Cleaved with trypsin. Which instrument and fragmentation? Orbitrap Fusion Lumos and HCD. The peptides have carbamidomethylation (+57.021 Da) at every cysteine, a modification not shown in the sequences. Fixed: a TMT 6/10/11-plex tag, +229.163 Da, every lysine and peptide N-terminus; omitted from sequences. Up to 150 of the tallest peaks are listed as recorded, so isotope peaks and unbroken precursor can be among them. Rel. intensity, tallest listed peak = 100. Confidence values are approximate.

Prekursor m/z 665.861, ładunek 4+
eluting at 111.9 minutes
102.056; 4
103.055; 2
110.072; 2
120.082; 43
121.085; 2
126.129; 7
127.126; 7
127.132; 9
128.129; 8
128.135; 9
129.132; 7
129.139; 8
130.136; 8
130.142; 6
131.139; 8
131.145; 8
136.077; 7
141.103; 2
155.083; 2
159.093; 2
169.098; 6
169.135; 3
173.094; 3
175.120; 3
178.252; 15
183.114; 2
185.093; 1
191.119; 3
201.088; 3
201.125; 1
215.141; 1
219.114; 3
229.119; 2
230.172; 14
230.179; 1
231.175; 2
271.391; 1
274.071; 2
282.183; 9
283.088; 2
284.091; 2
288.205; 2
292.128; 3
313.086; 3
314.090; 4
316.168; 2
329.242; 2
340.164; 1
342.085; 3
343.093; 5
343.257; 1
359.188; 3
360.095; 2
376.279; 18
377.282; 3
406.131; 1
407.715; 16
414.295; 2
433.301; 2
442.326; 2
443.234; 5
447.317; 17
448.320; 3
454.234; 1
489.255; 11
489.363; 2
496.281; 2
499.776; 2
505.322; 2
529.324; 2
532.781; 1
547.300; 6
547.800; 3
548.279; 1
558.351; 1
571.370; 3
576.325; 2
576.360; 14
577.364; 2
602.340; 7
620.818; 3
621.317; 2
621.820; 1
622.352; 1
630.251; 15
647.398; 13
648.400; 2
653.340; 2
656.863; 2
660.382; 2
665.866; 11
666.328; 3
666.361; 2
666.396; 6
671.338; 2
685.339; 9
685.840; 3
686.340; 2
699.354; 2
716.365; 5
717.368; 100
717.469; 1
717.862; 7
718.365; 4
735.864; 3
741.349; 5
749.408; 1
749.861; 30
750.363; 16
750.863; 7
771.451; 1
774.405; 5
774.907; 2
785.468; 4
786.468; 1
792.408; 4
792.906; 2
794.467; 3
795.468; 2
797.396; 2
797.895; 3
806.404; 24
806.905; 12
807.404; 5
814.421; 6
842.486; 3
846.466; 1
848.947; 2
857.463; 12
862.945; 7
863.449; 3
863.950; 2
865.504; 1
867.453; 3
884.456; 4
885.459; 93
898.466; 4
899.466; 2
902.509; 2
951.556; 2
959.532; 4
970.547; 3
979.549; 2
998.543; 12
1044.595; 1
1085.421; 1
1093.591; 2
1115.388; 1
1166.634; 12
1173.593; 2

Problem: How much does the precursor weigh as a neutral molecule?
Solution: By the relation M = (m/z − 1.00728) × 4, M is 2659.415 Da.

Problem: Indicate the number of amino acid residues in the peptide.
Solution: Residue count: 20.

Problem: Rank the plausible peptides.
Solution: VIEVDGHNM[Oxidation]EELLAAFAEAK (near certain)

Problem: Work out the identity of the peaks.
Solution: E immonium 102.056, H immonium 110.072, F immonium 120.082, F immonium isotope 121.085, tag reporter 126.129, tag reporter 127.126, tag reporter 127.132, tag reporter 128.129, tag reporter 128.135, tag reporter 129.132, tag reporter 129.139, tag reporter 130.136, tag reporter 130.142, tag reporter 131.139, tag reporter 131.145, cleaved tag 230.172, cleaved tag isotope 231.175, b1 329.242, y1 376.279, y1 isotope 377.282, int M[Oxidation]EE 406.131, b2 442.326, y2 447.317, y2 isotope 448.320, b8 2+ 547.300, b8 2+ isotope 547.800, y3-H2O 558.351, b3 571.370, y3 576.360, y3 isotope 577.364, b9 2+ 620.818, b9 2+ isotope 621.317, b9 2+ 2nd isotope 621.820, y4 647.398, y4 isotope 648.400, b10 2+ 685.339, b10 2+ isotope 685.840, b10 2+ 2nd isotope 686.340, b11-NH3 2+ 741.349, b11 2+ 749.861, b11 2+ isotope 750.363, b11 2+ 2nd isotope 750.863, b5 785.468, b5 isotope 786.468, y5 794.467, y5 isotope 795.468, b12-H2O 2+ 797.396, b12-NH3 2+ 797.895, b12 2+ 806.404, b12 2+ isotope 806.905, b12 2+ 2nd isotope 807.404, b6 842.486, b13 2+ 862.945, b13 2+ isotope 863.449, b13 2+ 2nd isotope 863.950, y6 865.504, b14 2+ 898.466, a7 951.556, b7 979.549, b8 1093.591

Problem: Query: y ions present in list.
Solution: y1, y2, y3, y4, y5 and y6.

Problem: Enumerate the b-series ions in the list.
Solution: b1, b2, b3, b5, b6, b7, b8, b9, b10, b11, b12, b13 and b14.

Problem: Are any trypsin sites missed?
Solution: It has none.